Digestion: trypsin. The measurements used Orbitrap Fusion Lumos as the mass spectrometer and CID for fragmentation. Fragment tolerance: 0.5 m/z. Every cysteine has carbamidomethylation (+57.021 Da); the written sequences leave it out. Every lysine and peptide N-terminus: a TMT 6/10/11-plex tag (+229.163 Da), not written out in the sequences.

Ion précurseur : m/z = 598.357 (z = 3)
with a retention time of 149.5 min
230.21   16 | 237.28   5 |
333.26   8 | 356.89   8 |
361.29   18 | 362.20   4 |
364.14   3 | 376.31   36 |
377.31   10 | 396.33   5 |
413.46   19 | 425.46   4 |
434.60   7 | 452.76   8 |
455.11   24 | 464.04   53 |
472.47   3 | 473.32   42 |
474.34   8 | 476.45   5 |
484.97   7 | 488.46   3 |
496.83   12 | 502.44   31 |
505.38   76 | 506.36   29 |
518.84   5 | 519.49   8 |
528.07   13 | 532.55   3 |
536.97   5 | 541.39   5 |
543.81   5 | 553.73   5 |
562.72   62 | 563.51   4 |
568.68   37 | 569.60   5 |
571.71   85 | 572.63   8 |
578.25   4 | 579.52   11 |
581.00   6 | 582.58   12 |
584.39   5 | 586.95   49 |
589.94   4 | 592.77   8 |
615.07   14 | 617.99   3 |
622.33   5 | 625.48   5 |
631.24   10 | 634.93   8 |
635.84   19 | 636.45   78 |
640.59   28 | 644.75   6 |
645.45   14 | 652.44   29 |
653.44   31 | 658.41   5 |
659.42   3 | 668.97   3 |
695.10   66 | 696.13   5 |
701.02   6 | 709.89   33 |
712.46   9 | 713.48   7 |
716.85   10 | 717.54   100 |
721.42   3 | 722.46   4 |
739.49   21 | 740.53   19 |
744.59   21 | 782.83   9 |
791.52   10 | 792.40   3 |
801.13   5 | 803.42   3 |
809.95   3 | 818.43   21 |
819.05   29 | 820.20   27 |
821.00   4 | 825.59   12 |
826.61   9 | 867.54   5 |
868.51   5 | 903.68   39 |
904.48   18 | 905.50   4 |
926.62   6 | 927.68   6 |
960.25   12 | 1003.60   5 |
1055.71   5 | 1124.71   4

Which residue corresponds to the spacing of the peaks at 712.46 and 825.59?
Observed difference: 113.13. Matching residue: leucine or isoleucine (L/I). Residue mass: 113.08.

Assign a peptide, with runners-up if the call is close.
1) IQIQLTQSFEK	confident, 99%

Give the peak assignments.
376.31 y1, 377.31 y1 M+1, 413.46 b5++, 455.11 b6-H2O++, 464.04 b6++, 484.97 y6++, 505.38 y2, 506.36 y2 M+1, 528.07 b7++, 541.39 y7++, 562.72 b8-H2O++, 571.71 b8++, 584.39 b3, 652.44 y3, 709.89 b10++, 712.46 b4, 721.42 y4-H2O, 722.46 y4-NH3, 739.49 y4, 825.59 b5, 867.54 y5, 926.62 b6

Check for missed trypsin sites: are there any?
No site was missed.

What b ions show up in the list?
b3, b4, b5, b6, b7, b8 and b10.

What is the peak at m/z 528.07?
m/z 528.07 is b7++: the first 7 residues (IQIQLTQ), charge 2+.